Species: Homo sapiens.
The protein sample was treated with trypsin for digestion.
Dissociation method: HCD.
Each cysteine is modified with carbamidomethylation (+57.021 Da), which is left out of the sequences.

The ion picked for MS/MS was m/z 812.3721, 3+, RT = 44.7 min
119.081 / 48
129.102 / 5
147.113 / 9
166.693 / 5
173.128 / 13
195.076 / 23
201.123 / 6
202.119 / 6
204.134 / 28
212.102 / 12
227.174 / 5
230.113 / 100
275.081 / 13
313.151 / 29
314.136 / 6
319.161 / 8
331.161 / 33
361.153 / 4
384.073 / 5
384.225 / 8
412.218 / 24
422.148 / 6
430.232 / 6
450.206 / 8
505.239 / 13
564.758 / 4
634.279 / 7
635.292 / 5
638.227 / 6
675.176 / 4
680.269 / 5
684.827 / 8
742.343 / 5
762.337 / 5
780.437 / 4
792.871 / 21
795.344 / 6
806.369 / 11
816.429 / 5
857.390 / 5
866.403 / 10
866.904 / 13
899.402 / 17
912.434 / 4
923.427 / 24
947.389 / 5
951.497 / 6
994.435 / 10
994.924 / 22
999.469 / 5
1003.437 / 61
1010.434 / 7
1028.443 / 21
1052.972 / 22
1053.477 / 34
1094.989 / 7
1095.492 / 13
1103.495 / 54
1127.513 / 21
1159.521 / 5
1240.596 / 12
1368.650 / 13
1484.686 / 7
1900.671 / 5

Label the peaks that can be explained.
129.10 (y1-18), 147.11 (y1), 173.13 (int(TV-28)), 201.12 (int(TV)), 202.12 (a2), 204.13 (y2), 212.10 (b2-18), 230.11 (b2), 275.08 (int(CN)), 313.15 (b3-18), 314.14 (b3-17), 319.16 (y3), 331.16 (b3), 361.15 (int(TVC)), 412.22 (b4-18), 422.15 (int(CNF)), 430.23 (b4), 450.21 (y7(2+)), 505.24 (y4), 634.28 (y5), 684.83 (y12(2+)), 742.34 (y13(2+)), 762.34 (y6), 792.87 (y14(2+)), 806.37 (precursor-18(3+)), 857.39 (y15-18(2+)), 866.40 (y15(2+)), 866.90 (y15(2+)+i), 899.40 (y7), 923.43 (y16(2+)), 994.44 (y17-18(2+)), 994.92 (y17-17(2+)), 1003.44 (y17(2+)), 1010.43 (y8-18), 1028.44 (y8), 1052.97 (y18(2+)), 1053.48 (y18(2+)+i), 1094.99 (y19-17(2+)), 1095.49 (y19-17(2+)+i), 1103.50 (y19(2+)), 1127.51 (y9), 1240.60 (y10), 1368.65 (y12)

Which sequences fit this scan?
TQTVCNFTDGALVQ[+0.9840]HQEWDGK (confidence 99%)

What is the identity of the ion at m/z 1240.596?
m/z 1240.596, ion y10, the last 10 residues (LVQHQEWDGK), charge 1+.

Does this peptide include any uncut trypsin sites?
Count: 0.

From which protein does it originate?
Fatty acid-binding protein 5 (FABP5, Q01469), residues 83 to 103 (not unique: other genes encoding it, 1).